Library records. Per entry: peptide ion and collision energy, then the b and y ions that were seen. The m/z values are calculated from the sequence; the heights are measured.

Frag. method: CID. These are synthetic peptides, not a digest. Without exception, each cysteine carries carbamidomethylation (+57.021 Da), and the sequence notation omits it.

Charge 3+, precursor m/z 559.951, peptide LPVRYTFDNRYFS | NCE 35
211.14 <4> "b2"
233.66 <10> "b4++"
253.12 <4> "y2"
310.21 <3> "b3"
343.67 <1> "y5++"
365.72 <5> "b6++"
401.18 <4> "y6++"
416.18 <4> "y3"
439.25 <8> "b7++"
466.31 <5> "b4"
474.71 <4> "y7++"
496.76 <81> "b8++"
525.24 <60> "y8++"
553.79 <57> "b9++"
572.28 <4> "y4"
629.38 <3> "b5"
631.84 <8> "b10++"
684.82 <8> "y10++"
686.33 <17> "y5"
713.37 <51> "b11++"
730.42 <21> "b6"
734.35 <55> "y11++"
782.88 <64> "y12++"
786.90 <100> "b12++"
801.35 <17> "y6"
877.49 <3> "b7"
948.42 <5> "y7"
992.52 <1> "b8"

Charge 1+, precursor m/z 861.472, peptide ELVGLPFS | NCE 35
253.12 <2> "y2"
342.20 <1> "b3"
350.17 <75> "y3"
399.22 <6> "b4"
463.26 <4> "y4"
512.31 <100> "b5"
520.28 <11> "y5"
609.36 <5> "b6"
619.34 <19> "y6"
732.43 <1> "y7"
756.43 <28> "b7"

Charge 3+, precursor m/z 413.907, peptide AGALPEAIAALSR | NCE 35
129.07 <3> "b2"
175.12 <2> "y1"
200.10 <5> "b3"
223.64 <7> "y4++"
259.16 <41> "y5++"
262.15 <5> "y2"
313.19 <15> "b4"
315.70 <18> "y6++"
351.22 <5> "y7++"
375.24 <79> "y3"
446.27 <100> "y4"
464.27 <33> "y9++"
517.31 <74> "y5"
520.81 <10> "y10++"
539.28 <5> "b6"
556.33 <10> "y11++"
584.84 <3> "y12++"
610.32 <56> "b7"
630.39 <3> "y6"
723.40 <44> "b8"
794.44 <18> "b9"

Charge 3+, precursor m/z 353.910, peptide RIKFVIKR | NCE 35
175.12 <29> "y1"
199.65 <1> "b3++"
208.65 <6> "y3++"
258.19 <18> "y4++"
270.19 <9> "b2"
273.18 <27> "b4++"
303.21 <43> "y2"
322.72 <31> "b5++"
331.72 <33> "y5++"
379.26 <4> "b6++"
395.77 <3> "y6++"
398.29 <50> "b3"
416.30 <100> "y3"
443.31 <18> "b7++"
452.31 <9> "y7++"
515.37 <32> "y4"
545.36 <12> "b4"
644.42 <5> "b5"
662.43 <9> "y5"
757.51 <4> "b6"

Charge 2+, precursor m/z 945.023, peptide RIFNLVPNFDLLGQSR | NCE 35
417.26 <1> "b3"
447.23 <3> "y4"
531.30 <3> "b4"
560.32 <3> "y5"
644.39 <9> "b5"
673.40 <96> "y6"
743.46 <33> "b6"
788.43 <6> "y7"
810.43 <71> "y14++"
814.45 <3> "b14++"
840.51 <2> "b7"
857.97 <3> "b15++"
866.97 <2> "y15++"
954.55 <3> "b8"
1049.54 <1> "y9"
1101.62 <3> "b9"
1146.59 <36> "y10"
1216.65 <100> "b10"
1245.66 <7> "y11"
1329.73 <4> "b11"
1358.74 <4> "y12"
1442.82 <7> "b12"
1472.79 <2> "y13"
1499.84 <3> "b13"
1619.85 <4> "y14"
1627.90 <2> "b14"
1714.93 <4> "b15"
1732.94 <6> "y15"

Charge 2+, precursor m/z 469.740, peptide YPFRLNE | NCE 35
148.06 <3> "y1"
261.12 <9> "b2"
262.10 <3> "y2"
339.19 <2> "b5++"
339.68 <2> "y5++"
375.19 <2> "y3"
388.21 <100> "y6++"
396.21 <15> "b6++"
408.19 <2> "b3"
531.29 <6> "y4"
564.29 <3> "b4"
677.38 <8> "b5"
678.36 <42> "y5"
775.41 <20> "y6"
791.42 <8> "b6"

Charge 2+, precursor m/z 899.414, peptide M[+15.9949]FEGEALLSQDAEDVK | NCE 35
295.11 <7> "b2"
361.21 <6> "y3"
424.15 <11> "b3"
446.21 <1> "y8++"
481.18 <3> "b4"
490.25 <7> "y4"
502.75 <1> "y9++"
559.29 <2> "y10++"
561.29 <12> "y5"
594.81 <1> "y11++"
610.22 <9> "b5"
676.31 <24> "y6"
681.25 <15> "b6"
752.36 <4> "y14++"
794.34 <39> "b7"
804.37 <25> "y7"
891.41 <100> "y8"
907.42 <11> "b8"
994.46 <20> "b9"
1004.49 <83> "y9"
1117.57 <37> "y10"
1122.51 <12> "b10"
1188.61 <38> "y11"
1237.54 <7> "b11"
1308.58 <9> "b12"
1317.65 <5> "y12"
1374.67 <28> "y13"
1437.62 <14> "b13"
1503.72 <10> "y14"
1552.65 <12> "b14"
1651.72 <17> "b15"

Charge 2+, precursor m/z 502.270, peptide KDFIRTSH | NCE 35
156.08 <8> "y1"
244.13 <4> "b2"
344.16 <8> "y3"
380.71 <16> "y6++"
391.20 <4> "b3"
424.73 <100> "b7++"
438.22 <40> "y7++"
613.34 <8> "y5"
660.38 <8> "b5"
760.41 <24> "y6"
761.43 <4> "b6"
848.46 <12> "b7"
875.44 <48> "y7"

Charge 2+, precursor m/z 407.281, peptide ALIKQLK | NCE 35
147.11 <8> "y1"
185.13 <26> "b2"
260.20 <3> "y2"
298.21 <4> "b3"
315.22 <45> "y5++"
371.76 <28> "y6++"
388.26 <13> "y3"
426.31 <2> "b4"
516.35 <48> "y4"
554.37 <5> "b5"
629.43 <100> "y5"
667.45 <20> "b6"
742.52 <1> "y6"